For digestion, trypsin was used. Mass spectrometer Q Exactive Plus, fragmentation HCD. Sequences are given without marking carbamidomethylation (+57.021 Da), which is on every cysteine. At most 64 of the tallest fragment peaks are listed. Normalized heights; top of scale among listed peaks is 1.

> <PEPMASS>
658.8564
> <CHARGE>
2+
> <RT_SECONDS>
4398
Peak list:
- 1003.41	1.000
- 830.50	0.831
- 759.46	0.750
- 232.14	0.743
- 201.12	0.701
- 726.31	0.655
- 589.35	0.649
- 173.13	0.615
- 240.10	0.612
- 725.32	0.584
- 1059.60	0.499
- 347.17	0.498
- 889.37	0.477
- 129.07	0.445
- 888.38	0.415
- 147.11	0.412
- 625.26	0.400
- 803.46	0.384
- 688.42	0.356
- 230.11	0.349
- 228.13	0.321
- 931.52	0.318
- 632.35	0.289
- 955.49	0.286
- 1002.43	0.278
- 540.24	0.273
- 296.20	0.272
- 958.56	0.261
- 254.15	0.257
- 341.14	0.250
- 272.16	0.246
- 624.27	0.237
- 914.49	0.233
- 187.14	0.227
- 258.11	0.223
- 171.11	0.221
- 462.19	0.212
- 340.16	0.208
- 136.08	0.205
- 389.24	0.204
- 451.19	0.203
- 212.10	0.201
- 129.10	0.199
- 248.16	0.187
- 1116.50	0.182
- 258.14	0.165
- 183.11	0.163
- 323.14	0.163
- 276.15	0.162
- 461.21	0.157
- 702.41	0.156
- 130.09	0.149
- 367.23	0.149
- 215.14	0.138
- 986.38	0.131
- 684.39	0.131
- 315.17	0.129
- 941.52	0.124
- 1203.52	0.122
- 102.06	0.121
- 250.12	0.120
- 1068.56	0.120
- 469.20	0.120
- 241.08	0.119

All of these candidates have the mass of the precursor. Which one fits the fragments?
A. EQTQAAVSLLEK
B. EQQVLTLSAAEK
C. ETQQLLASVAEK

Best fit: A

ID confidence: 99%
Ions assigned: {"a1": 102.06, "y1-18": 129.10, "y1-17": 130.09, "y1": 147.11, "a2": 230.11, "b2-18": 240.10, "b2-17": 241.08, "b2": 258.11, "y2-18": 258.14, "y2": 276.15, "b3-18": 341.14, "y3": 389.24, "b4-18": 469.20, "b5-18": 540.24, "y5": 589.35, "y6": 688.42, "y7": 759.46, "y8": 830.50, "y9-17": 941.52, "y9": 958.56, "y10": 1059.60}
Further peaks fit a co-eluting peptide: LSINYTYNDGR (2+), giving b2 201.12, y2 232.14, y3 347.17, y4 461.21, y5 624.27, y6 725.32, y7 888.38